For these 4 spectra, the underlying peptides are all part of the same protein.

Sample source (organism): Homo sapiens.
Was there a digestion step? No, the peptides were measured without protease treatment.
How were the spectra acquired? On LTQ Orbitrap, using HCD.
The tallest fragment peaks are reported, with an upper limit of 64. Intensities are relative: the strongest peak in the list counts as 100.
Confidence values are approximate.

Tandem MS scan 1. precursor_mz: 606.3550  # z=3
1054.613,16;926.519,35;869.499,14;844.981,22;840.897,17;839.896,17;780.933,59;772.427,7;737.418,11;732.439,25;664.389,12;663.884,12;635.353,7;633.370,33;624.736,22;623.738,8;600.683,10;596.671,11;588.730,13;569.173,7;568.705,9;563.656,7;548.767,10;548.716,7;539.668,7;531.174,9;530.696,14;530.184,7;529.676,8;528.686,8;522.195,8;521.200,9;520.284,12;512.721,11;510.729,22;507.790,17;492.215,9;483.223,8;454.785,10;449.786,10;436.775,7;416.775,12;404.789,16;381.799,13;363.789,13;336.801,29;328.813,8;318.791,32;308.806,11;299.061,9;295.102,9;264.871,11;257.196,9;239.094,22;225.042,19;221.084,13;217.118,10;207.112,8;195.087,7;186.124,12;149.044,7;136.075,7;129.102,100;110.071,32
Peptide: KKSFSGKKGHVLFRPT [0.99]
Annotation:
1054.613,16 = y9+;926.519,35 = y8+;869.499,14 = y7+;844.981,22 = y15++;840.897,17 = unassigned;839.896,17 = unassigned;780.933,59 = y14++;772.427,7 = y14-NH3++;737.418,11 = y13++;732.439,25 = y6+;664.389,12 = y12++ iso1;663.884,12 = y12++;635.353,7 = b6+;633.370,33 = y5+;624.736,22 = unassigned;623.738,8 = unassigned;600.683,10 = prec-NH3+++;596.671,11 = unassigned;588.730,13 = unassigned;569.173,7 = unassigned;568.705,9 = unassigned;563.656,7 = y15+++;548.767,10 = unassigned;548.716,7 = unassigned;539.668,7 = unassigned;531.174,9 = unassigned;530.696,14 = unassigned;530.184,7 = unassigned;529.676,8 = unassigned;528.686,8 = unassigned;522.195,8 = unassigned;521.200,9 = unassigned;520.284,12 = y4+;512.721,11 = unassigned;510.729,22 = unassigned;507.790,17 = unassigned;492.215,9 = unassigned;483.223,8 = unassigned;454.785,10 = unassigned;449.786,10 = unassigned;436.775,7 = unassigned;416.775,12 = unassigned;404.789,16 = unassigned;381.799,13 = unassigned;363.789,13 = unassigned;336.801,29 = unassigned;328.813,8 = unassigned;318.791,32 = unassigned;308.806,11 = unassigned;299.061,9 = unassigned;295.102,9 = unassigned;264.871,11 = unassigned;257.196,9 = b2+;239.094,22 = unassigned;225.042,19 = unassigned;221.084,13 = unassigned;217.118,10 = y2+;207.112,8 = unassigned;195.087,7 = int(GH);186.124,12 = int(GK);149.044,7 = unassigned;136.075,7 = unassigned;129.102,100 = b2++;110.071,32 = imm. H

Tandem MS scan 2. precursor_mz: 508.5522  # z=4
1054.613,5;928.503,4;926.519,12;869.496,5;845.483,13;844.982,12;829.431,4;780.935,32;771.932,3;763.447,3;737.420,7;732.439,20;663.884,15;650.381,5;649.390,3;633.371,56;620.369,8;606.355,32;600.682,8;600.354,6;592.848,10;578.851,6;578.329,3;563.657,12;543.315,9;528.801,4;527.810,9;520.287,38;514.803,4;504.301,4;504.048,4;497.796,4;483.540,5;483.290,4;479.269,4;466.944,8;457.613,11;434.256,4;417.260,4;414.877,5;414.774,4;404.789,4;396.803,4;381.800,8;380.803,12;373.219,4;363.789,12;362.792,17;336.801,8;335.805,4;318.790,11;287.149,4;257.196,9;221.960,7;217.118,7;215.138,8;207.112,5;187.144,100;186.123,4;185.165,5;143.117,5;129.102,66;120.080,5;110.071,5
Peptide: TIKKSFSGKKGHVLFRPT [0.99]
Annotation:
1054.613,5 = y9+;928.503,4 = unassigned;926.519,12 = y8+;869.496,5 = y7+;845.483,13 = y15++ iso1;844.982,12 = y15++;829.431,4 = unassigned;780.935,32 = y14++;771.932,3 = y14-H2O++;763.447,3 = unassigned;737.420,7 = y13++;732.439,20 = y6+;663.884,15 = y12++;650.381,5 = b12++;649.390,3 = unassigned;633.371,56 = y5+;620.369,8 = y11++;606.355,32 = y16+++;600.682,8 = unassigned;600.354,6 = unassigned;592.848,10 = unassigned;578.851,6 = unassigned;578.329,3 = unassigned;563.657,12 = y15+++;543.315,9 = unassigned;528.801,4 = unassigned;527.810,9 = y9++;520.287,38 = y4+;514.803,4 = unassigned;504.301,4 = prec-H2O++++ iso1;504.048,4 = prec-H2O++++;497.796,4 = unassigned;483.540,5 = y17++++ iso1;483.290,4 = y17++++;479.269,4 = unassigned;466.944,8 = b13+++;457.613,11 = unassigned;434.256,4 = unassigned;417.260,4 = int(LFR);414.877,5 = unassigned;414.774,4 = unassigned;404.789,4 = unassigned;396.803,4 = unassigned;381.800,8 = unassigned;380.803,12 = unassigned;373.219,4 = y3+;363.789,12 = unassigned;362.792,17 = unassigned;336.801,8 = unassigned;335.805,4 = unassigned;318.790,11 = unassigned;287.149,4 = unassigned;257.196,9 = int(KK);221.960,7 = unassigned;217.118,7 = y2+;215.138,8 = b2+;207.112,5 = unassigned;187.144,100 = a2+;186.123,4 = int(GK);185.165,5 = unassigned;143.117,5 = unassigned;129.102,66 = unassigned;120.080,5 = imm. F;110.071,5 = imm. H

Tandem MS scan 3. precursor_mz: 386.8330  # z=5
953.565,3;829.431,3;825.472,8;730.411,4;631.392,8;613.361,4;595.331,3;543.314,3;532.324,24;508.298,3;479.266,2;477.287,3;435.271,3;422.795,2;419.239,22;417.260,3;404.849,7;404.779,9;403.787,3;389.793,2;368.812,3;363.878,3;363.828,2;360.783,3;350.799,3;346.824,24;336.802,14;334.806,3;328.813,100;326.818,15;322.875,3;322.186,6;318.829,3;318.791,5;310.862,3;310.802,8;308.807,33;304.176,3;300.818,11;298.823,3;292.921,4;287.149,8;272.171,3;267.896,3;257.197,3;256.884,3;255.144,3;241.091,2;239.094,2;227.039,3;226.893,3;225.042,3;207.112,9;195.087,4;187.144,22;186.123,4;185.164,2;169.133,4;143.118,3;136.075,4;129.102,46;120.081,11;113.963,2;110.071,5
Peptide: TIKKSFSGKKGHVLFRP [0.99]
Annotation:
953.565,3 = y8+;829.431,3 = unassigned;825.472,8 = y7+;730.411,4 = y13++;631.392,8 = y5+;613.361,4 = y11++;595.331,3 = unassigned;543.314,3 = unassigned;532.324,24 = y4+;508.298,3 = unassigned;479.266,2 = unassigned;477.287,3 = y8++;435.271,3 = unassigned;422.795,2 = unassigned;419.239,22 = y3+;417.260,3 = int(LFR);404.849,7 = unassigned;404.779,9 = unassigned;403.787,3 = unassigned;389.793,2 = unassigned;368.812,3 = unassigned;363.878,3 = unassigned;363.828,2 = unassigned;360.783,3 = unassigned;350.799,3 = unassigned;346.824,24 = unassigned;336.802,14 = unassigned;334.806,3 = unassigned;328.813,100 = unassigned;326.818,15 = unassigned;322.875,3 = unassigned;322.186,6 = unassigned;318.829,3 = unassigned;318.791,5 = unassigned;310.862,3 = unassigned;310.802,8 = unassigned;308.807,33 = unassigned;304.176,3 = unassigned;300.818,11 = unassigned;298.823,3 = unassigned;292.921,4 = unassigned;287.149,8 = unassigned;272.171,3 = y2+;267.896,3 = unassigned;257.197,3 = unassigned;256.884,3 = unassigned;255.144,3 = y2-NH3+;241.091,2 = unassigned;239.094,2 = unassigned;227.039,3 = unassigned;226.893,3 = unassigned;225.042,3 = unassigned;207.112,9 = unassigned;195.087,4 = unassigned;187.144,22 = a2+;186.123,4 = unassigned;185.164,2 = unassigned;169.133,4 = unassigned;143.118,3 = unassigned;136.075,4 = unassigned;129.102,46 = unassigned;120.081,11 = imm. F;113.963,2 = unassigned;110.071,5 = imm. H

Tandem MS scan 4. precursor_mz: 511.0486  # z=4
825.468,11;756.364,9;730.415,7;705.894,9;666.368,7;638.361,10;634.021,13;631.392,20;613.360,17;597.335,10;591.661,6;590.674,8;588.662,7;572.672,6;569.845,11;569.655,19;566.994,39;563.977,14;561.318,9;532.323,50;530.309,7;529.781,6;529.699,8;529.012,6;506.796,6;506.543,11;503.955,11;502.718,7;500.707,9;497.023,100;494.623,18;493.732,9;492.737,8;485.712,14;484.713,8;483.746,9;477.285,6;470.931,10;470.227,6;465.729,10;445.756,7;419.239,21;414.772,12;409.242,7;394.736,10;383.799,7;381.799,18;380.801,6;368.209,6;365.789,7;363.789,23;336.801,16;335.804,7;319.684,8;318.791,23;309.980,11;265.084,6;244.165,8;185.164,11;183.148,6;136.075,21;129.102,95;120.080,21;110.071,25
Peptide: [Gln->pyro-Glu]-QTIKKSFSGKKGHVLFRP [0.99]
Annotation:
825.468,11 = y7+;756.364,9 = unassigned;730.415,7 = y13++;705.894,9 = b13++;666.368,7 = unassigned;638.361,10 = unassigned;634.021,13 = unassigned;631.392,20 = y5+;613.360,17 = y11++;597.335,10 = unassigned;591.661,6 = unassigned;590.674,8 = b16+++;588.662,7 = unassigned;572.672,6 = y15+++;569.845,11 = y10++;569.655,19 = unassigned;566.994,39 = unassigned;563.977,14 = unassigned;561.318,9 = unassigned;532.323,50 = y4+;530.309,7 = unassigned;529.781,6 = unassigned;529.699,8 = unassigned;529.012,6 = unassigned;506.796,6 = prec-H2O++++ iso1;506.543,11 = prec-H2O++++;503.955,11 = b14+++;502.718,7 = unassigned;500.707,9 = unassigned;497.023,100 = unassigned;494.623,18 = unassigned;493.732,9 = unassigned;492.737,8 = unassigned;485.712,14 = unassigned;484.713,8 = unassigned;483.746,9 = unassigned;477.285,6 = y8++;470.931,10 = b13+++;470.227,6 = unassigned;465.729,10 = unassigned;445.756,7 = unassigned;419.239,21 = y3+;414.772,12 = unassigned;409.242,7 = y11+++;394.736,10 = unassigned;383.799,7 = unassigned;381.799,18 = unassigned;380.801,6 = unassigned;368.209,6 = unassigned;365.789,7 = unassigned;363.789,23 = unassigned;336.801,16 = unassigned;335.804,7 = unassigned;319.684,8 = unassigned;318.791,23 = unassigned;309.980,11 = unassigned;265.084,6 = unassigned;244.165,8 = unassigned;185.164,11 = unassigned;183.148,6 = unassigned;136.075,21 = unassigned;129.102,95 = unassigned;120.080,21 = imm. F;110.071,25 = imm. H

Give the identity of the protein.
Inter-alpha-trypsin inhibitor heavy chain H1 (ITIH1, P19827).

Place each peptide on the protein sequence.
QTIKKSFSGKKGHVLFRP (219-236), TIKKSFSGKKGHVLFRP (220-236), TIKKSFSGKKGHVLFRPT (220-237), KKSFSGKKGHVLFRPT (222-237).

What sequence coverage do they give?
Out of 911 residues, 19; that is 2%.